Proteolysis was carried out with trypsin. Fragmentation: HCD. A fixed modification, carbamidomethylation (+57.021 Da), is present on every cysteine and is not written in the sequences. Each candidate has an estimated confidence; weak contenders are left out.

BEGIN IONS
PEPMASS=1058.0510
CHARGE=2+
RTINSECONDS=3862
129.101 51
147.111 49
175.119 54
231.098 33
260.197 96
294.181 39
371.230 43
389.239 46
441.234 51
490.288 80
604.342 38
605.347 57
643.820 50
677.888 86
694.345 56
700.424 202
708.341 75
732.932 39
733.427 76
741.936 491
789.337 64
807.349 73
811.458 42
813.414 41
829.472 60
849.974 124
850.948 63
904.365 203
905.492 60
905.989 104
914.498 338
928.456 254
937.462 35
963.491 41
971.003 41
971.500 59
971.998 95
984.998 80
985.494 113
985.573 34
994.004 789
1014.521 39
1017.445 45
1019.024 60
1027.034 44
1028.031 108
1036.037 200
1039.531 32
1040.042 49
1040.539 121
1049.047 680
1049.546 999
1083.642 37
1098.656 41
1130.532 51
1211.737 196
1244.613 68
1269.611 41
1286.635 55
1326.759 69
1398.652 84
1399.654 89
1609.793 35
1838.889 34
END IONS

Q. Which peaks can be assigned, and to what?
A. 147.11 -> y1, 260.20 -> y2, 389.24 -> y3, 490.29 -> y4, 700.42 -> y6, 829.47 -> y7, 985.57 -> y8, 1098.66 -> y9, 1211.74 -> y10, 1326.76 -> y11, 741.94 -> y12++, 849.97 -> y14++, 914.50 -> y15++, 789.34 -> b7, 904.37 -> b8, 1017.45 -> b9, 1130.53 -> b10, 1286.64 -> b11, 643.82 -> b11++, 708.34 -> b12++, 813.41 -> b14++, 928.46 -> b16++, 985.00 -> b17++, 129.10 -> y1-H2O, 371.23 -> y3-H2O, 811.46 -> y7-H2O, 732.93 -> y12-H2O++, 733.43 -> y12-NH3++, 905.49 -> y15-H2O++, 905.99 -> y15-NH3++, 963.49 -> y16-NH3++, 1269.61 -> b11-NH3, 1398.65 -> b12-NH3, 1838.89 -> b16-NH3, 1049.05 -> prec-H2O++, 1049.55 -> prec-NH3++, 231.10 -> ET internal, 441.23 -> EPLT internal, 985.49 -> b17++ 13C, 1399.65 -> b12-NH3 13C

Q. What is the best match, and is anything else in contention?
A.
1. ATDETDRDIIREPLTELK: high, 99%